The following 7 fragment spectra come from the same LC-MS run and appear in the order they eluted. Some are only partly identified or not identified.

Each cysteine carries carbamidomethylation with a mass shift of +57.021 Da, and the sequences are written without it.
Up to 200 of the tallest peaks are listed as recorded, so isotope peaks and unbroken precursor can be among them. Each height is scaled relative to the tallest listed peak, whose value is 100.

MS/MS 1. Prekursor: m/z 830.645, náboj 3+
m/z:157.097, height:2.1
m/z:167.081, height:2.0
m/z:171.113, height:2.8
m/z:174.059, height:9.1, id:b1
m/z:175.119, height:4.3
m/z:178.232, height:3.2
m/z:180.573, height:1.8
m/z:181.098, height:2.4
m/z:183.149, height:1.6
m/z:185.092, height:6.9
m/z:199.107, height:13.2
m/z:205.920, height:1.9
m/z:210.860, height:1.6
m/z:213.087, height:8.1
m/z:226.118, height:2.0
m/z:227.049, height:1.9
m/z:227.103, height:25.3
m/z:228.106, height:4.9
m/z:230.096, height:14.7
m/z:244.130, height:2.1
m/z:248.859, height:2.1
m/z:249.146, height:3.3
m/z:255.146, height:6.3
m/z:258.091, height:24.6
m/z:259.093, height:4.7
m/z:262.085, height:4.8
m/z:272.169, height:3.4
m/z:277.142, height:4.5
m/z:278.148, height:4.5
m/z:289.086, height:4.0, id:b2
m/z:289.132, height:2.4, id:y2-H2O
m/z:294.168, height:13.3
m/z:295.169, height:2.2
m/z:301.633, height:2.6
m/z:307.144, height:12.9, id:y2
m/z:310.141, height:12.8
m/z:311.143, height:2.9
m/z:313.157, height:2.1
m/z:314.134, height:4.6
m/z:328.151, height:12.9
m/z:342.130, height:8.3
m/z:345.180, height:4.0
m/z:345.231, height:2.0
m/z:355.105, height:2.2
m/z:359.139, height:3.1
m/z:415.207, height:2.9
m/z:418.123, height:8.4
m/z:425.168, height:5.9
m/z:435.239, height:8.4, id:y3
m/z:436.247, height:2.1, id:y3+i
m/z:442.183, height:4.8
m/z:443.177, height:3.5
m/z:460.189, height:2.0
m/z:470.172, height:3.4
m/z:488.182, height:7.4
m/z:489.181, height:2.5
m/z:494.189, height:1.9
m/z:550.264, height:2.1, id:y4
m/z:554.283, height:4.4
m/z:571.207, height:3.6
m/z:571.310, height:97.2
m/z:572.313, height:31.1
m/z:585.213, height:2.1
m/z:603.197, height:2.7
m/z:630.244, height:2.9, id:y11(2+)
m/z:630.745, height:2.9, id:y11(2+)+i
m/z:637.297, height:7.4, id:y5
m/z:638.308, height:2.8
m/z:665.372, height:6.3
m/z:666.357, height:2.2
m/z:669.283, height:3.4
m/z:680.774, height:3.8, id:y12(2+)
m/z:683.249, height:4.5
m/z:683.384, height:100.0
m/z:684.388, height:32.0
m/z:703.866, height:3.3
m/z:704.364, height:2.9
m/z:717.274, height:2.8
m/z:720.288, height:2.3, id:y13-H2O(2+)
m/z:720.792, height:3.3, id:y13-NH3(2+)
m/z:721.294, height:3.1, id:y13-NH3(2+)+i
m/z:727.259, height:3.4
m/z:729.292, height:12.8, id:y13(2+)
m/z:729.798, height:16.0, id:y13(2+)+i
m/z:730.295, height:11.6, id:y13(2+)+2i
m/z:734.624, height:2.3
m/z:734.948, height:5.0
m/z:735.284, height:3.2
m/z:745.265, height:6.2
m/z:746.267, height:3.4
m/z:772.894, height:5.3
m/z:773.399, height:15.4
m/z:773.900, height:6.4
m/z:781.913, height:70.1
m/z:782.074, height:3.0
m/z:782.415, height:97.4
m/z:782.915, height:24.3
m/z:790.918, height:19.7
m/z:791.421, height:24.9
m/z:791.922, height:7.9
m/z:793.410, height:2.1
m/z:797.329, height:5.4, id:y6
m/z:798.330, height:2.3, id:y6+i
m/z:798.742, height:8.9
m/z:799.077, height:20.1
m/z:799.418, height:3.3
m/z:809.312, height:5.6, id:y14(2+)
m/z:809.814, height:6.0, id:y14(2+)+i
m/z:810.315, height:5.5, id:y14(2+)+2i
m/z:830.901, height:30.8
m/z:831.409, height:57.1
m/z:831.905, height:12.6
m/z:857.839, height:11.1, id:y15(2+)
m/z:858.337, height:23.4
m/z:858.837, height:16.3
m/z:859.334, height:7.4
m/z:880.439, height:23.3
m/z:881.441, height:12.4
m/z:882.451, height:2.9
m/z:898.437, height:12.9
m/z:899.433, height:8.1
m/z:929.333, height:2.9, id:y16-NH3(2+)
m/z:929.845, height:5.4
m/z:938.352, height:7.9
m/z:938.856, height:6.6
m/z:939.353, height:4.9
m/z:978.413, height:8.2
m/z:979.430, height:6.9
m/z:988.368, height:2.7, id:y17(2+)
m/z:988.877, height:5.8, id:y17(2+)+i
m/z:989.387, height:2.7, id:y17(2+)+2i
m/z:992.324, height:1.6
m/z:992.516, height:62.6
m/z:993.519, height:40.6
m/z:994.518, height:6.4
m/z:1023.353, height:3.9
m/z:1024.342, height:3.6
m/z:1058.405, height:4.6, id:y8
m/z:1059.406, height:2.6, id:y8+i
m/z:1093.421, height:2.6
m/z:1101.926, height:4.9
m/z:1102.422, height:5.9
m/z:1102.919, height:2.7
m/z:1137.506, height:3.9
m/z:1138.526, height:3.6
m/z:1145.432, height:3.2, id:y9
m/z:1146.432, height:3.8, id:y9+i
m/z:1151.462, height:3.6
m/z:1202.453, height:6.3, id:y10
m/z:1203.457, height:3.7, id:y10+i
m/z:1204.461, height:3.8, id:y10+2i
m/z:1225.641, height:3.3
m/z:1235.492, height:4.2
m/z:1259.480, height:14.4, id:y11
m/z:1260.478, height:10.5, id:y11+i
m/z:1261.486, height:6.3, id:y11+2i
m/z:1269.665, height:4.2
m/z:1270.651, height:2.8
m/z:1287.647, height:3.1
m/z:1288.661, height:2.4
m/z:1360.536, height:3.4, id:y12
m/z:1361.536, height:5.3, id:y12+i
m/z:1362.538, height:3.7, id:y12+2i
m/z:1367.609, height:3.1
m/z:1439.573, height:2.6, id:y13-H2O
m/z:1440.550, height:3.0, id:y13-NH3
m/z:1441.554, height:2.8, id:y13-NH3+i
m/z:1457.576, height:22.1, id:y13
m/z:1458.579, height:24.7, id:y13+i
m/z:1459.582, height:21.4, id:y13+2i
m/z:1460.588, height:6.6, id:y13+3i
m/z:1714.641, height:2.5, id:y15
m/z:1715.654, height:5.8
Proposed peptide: (+42.01)-MDPETCPCPTGGSCTCSDKCK
How sure: 0.90
Modifications: acetylation on the N-terminus
Share of listed intensity explained: 19%
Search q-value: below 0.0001
Organism: Mus musculus

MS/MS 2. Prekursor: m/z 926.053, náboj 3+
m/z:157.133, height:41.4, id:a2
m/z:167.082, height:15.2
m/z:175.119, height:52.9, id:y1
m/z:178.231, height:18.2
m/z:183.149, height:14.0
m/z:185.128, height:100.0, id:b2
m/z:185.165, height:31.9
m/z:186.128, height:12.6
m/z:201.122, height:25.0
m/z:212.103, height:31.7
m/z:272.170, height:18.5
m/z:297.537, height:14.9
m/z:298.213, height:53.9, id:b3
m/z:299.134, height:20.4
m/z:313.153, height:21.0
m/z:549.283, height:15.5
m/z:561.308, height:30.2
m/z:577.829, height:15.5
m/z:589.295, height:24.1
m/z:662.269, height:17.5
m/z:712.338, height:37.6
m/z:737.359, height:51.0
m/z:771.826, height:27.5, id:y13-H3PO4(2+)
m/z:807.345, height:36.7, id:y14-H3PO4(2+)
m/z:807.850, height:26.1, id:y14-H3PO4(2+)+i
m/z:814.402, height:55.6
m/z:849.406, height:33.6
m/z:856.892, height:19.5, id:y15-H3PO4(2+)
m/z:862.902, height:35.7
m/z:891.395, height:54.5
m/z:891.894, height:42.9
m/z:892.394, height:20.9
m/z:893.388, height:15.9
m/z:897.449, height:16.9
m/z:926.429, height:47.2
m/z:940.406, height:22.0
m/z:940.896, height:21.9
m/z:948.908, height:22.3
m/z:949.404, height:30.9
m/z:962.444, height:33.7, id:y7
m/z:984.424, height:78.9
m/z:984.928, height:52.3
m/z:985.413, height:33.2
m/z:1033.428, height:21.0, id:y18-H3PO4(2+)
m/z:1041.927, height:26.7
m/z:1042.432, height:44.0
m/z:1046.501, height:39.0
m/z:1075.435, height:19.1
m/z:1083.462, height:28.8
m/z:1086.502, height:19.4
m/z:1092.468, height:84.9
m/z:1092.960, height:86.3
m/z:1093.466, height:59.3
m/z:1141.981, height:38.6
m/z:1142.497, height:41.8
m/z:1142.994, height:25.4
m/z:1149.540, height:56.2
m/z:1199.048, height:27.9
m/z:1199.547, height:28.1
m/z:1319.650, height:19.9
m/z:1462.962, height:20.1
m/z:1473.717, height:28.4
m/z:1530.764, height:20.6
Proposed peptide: LALVTDADS(+79.97)VAS(+79.97)AMHGDSHDRYER
How sure: 0.55
Runners-up: LALVT(+79.97)DADSVAS(+79.97)AMHGDSHDRYER (0.25); LALVTDADS(+79.97)VASAMHGDS(+79.97)HDRYER (0.05); none of these (0.15)
Organism: Mus musculus

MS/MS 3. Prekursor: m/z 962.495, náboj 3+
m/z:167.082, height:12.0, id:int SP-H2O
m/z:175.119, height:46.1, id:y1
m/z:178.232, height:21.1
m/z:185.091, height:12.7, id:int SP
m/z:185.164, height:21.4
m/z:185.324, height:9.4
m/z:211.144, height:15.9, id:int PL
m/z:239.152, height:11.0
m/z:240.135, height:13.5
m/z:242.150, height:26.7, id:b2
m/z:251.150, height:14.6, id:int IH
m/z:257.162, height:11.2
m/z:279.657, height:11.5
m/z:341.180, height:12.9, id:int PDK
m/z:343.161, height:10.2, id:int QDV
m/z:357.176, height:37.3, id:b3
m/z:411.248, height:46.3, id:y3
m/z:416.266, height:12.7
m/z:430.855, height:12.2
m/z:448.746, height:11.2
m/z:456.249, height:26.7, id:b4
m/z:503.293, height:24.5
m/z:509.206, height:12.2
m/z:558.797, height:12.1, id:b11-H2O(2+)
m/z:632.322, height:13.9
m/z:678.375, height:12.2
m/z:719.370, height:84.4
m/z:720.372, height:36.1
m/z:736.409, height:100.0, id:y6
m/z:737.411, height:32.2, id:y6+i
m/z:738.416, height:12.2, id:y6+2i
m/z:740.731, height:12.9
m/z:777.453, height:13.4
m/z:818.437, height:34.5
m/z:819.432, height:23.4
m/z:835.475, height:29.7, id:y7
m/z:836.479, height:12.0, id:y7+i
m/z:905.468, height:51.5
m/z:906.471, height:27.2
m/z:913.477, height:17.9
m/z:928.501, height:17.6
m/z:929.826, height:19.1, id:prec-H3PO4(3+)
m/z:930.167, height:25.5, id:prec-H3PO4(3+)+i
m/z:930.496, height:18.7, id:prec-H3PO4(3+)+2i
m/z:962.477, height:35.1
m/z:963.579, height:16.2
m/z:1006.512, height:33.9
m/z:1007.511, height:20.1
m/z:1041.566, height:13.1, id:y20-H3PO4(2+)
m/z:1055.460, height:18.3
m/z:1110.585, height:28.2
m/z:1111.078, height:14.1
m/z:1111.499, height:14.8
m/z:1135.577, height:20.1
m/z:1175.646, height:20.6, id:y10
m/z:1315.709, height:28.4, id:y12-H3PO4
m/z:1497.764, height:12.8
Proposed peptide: LQDVIHVQGGSPLQAS(+79.97)PDKVPLDVHR
How sure: 0.80
Runners-up: LQDVIHVQGGS(+79.97)PLQASPDKVPLDVHR (0.10)
Organism: Mus musculus

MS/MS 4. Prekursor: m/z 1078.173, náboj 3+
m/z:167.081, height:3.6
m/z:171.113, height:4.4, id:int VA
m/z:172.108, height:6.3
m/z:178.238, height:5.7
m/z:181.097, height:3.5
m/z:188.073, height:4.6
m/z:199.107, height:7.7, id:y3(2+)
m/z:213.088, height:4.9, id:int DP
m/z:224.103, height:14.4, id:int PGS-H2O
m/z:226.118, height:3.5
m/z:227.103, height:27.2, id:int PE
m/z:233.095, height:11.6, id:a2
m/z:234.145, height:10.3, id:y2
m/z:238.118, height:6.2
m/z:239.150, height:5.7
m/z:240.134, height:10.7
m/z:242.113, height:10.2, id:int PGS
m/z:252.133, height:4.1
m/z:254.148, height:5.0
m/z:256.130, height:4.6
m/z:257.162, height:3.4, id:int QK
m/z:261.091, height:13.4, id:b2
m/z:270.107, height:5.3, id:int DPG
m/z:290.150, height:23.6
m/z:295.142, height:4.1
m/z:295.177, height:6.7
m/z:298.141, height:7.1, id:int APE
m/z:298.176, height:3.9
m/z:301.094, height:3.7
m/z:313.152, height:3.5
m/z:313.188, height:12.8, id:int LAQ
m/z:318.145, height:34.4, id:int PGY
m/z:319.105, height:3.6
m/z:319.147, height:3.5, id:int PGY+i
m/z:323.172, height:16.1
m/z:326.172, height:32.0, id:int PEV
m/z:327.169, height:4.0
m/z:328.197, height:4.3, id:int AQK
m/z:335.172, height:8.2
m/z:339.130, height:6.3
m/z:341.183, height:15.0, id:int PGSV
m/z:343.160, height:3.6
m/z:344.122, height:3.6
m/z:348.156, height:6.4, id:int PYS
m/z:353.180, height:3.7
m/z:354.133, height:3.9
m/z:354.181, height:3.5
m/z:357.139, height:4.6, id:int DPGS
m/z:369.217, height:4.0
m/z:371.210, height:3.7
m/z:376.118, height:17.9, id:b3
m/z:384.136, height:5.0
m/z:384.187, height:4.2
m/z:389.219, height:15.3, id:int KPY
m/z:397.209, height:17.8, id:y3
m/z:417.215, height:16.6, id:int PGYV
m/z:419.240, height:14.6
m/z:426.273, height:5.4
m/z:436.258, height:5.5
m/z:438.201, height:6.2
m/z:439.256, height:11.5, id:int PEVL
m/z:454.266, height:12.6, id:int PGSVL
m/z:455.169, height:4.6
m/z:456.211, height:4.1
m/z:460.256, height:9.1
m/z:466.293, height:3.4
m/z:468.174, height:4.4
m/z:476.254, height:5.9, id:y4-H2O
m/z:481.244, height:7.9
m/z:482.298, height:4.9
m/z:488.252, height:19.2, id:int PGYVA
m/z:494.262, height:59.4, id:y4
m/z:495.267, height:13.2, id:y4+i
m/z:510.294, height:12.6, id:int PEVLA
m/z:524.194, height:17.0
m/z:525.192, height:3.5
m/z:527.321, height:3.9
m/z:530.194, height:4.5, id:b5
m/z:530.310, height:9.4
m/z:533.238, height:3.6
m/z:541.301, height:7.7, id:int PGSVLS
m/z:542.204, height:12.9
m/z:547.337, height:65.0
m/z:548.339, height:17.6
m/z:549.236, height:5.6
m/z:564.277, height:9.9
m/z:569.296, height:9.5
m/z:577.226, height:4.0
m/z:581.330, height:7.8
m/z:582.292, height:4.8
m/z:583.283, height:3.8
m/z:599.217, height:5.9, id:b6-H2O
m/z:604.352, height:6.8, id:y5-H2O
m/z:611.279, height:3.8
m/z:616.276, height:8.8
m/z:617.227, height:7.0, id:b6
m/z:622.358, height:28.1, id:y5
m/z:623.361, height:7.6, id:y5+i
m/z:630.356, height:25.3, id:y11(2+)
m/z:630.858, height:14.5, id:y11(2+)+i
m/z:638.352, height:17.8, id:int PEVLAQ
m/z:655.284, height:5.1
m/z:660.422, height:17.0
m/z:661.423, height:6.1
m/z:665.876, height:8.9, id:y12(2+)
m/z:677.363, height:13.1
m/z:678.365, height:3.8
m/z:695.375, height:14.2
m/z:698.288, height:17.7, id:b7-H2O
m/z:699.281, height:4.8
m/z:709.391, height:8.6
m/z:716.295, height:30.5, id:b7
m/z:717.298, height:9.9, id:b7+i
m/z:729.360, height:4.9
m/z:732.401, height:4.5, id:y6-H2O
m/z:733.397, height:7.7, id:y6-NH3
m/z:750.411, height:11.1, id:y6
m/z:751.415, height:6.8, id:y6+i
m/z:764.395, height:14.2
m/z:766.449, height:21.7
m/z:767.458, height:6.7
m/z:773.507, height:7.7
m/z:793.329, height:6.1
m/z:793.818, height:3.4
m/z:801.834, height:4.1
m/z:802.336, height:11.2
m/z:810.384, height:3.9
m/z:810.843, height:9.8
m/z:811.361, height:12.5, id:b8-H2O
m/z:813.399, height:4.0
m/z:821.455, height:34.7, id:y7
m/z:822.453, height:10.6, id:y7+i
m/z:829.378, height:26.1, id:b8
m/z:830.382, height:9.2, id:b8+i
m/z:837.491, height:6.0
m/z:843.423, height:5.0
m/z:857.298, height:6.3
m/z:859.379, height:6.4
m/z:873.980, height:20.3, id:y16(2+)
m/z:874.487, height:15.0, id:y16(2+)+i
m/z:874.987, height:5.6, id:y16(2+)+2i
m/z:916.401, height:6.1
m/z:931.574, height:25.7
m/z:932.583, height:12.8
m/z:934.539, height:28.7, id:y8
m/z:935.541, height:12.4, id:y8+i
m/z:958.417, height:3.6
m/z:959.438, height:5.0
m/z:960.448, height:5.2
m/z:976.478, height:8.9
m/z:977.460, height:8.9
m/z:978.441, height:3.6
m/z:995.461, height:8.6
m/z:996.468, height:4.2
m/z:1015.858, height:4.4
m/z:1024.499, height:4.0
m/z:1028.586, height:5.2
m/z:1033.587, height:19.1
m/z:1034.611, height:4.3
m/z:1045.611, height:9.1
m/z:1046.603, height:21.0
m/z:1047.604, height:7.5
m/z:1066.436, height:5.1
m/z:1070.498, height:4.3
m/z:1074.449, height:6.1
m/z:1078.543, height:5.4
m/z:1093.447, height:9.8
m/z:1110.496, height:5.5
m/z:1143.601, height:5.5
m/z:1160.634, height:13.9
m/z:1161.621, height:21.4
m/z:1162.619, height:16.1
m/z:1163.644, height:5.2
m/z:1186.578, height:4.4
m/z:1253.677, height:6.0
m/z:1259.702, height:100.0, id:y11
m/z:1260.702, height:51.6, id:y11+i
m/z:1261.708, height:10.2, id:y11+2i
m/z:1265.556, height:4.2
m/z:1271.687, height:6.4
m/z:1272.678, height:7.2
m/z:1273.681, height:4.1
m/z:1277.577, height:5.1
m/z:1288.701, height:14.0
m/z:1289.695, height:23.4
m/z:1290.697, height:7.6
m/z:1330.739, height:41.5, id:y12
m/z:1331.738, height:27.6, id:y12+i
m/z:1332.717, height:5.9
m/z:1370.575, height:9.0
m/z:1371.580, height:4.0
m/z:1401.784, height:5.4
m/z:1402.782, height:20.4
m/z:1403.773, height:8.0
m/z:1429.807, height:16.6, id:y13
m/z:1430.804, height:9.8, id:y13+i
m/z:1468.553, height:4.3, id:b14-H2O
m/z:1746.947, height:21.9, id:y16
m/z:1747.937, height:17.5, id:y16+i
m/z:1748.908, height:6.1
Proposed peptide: MEDPGSVLSTACGT(+79.97)PGYVAPEVLAQKPYSK
How sure: 0.70
Runners-up: MEDPGSVLST(+79.97)ACGTPGYVAPEVLAQKPYSK (0.20); MEDPGSVLS(+79.97)TACGTPGYVAPEVLAQKPYSK (0.10)
Organism: Mus musculus

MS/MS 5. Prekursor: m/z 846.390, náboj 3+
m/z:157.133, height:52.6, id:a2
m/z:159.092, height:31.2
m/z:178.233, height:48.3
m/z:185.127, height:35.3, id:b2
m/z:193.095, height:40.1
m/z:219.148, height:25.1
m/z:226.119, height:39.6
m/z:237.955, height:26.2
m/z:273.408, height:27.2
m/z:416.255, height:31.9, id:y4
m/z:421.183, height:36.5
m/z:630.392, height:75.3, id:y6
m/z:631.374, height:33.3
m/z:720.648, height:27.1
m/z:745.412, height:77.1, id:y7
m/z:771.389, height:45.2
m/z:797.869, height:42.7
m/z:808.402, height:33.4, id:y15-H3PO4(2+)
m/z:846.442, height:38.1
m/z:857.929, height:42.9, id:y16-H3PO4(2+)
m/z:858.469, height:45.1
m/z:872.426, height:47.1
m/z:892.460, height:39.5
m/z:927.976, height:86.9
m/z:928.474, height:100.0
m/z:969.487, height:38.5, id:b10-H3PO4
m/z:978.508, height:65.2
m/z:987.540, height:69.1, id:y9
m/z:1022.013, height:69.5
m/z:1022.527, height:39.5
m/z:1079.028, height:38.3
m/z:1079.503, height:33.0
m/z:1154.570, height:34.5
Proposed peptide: LANS(+79.97)TASVSRGS(+79.97)MQELDTLAGLR
How sure: 0.25
Runners-up: LANST(+79.97)ASVSRGS(+79.97)MQELDTLAGLR (0.15); LANSTAS(+79.97)VSRGS(+79.97)MQELDTLAGLR (0.15); LANS(+79.97)TASVS(+79.97)RGSMQELDTLAGLR (0.15); none of these (0.30)

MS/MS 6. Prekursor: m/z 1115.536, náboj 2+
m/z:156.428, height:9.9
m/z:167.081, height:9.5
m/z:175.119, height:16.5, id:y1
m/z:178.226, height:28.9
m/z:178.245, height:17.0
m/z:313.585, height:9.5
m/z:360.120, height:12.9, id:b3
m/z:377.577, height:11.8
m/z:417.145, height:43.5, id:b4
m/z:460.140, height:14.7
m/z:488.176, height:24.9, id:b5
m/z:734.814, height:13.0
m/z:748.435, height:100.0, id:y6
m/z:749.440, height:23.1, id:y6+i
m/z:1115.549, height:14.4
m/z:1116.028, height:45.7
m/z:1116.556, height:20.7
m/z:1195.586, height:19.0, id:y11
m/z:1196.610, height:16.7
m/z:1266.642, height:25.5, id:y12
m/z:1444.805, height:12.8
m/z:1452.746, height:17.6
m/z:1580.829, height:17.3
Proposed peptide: (+42.01)-MEGGAYGAGKAGGAFDPYTLVR
How sure: 0.90
Modifications: acetylation on the N-terminus
Share of listed intensity explained: 51%
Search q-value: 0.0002
Organism: Mus musculus

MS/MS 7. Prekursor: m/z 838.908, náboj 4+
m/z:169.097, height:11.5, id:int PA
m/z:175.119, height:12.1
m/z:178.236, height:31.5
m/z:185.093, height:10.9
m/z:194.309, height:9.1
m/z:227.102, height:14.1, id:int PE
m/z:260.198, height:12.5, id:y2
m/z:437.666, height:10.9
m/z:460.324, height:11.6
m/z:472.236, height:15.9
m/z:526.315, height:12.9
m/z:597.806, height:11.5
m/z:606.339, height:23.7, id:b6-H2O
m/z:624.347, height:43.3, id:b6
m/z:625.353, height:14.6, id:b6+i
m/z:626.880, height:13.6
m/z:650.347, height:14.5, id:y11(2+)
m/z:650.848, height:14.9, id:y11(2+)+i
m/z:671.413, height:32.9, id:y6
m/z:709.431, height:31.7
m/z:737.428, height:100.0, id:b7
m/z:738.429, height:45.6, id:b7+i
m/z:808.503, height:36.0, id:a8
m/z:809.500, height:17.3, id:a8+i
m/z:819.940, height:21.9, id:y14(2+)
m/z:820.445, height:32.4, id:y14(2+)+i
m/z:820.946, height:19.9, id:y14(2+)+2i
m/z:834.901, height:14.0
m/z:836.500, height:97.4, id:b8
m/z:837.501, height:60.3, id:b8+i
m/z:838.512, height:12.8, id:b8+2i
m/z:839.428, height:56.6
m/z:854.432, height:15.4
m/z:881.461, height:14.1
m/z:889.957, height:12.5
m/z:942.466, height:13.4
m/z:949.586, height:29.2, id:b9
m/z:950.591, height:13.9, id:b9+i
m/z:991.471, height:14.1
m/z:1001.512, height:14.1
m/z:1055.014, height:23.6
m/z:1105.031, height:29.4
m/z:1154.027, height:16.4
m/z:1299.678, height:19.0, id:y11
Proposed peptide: RPTPATLVLTS(+79.97)DQSS(+79.97)PEIDEDRIPNSLLK
How sure: 0.35
Runners-up: RPTPATLVLTSDQS(+79.97)S(+79.97)PEIDEDRIPNSLLK (0.30); RPTPATLVLT(+79.97)SDQSS(+79.97)PEIDEDRIPNSLLK (0.10); RPTPATLVLTS(+79.97)DQS(+79.97)SPEIDEDRIPNSLLK (0.10); none of these (0.15)
Organism: Mus musculus

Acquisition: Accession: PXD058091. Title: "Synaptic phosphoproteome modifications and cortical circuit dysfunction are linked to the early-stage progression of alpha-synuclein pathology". Species sampled: Mus musculus. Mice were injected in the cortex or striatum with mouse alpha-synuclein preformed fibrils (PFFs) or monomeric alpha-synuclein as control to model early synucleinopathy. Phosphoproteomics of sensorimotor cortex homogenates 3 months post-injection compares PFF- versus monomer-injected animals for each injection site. Recorded for this sample: strain: C57; material: sensorimotor cortex homogenate; treatment: alpha-synuclein preformed fibrils; time: 3 months post-injection; extract: phosphopeptide enrichment (PolyMAC). enzyme=trypsin. Run on Orbitrap Fusion Lumos, fragmented with HCD.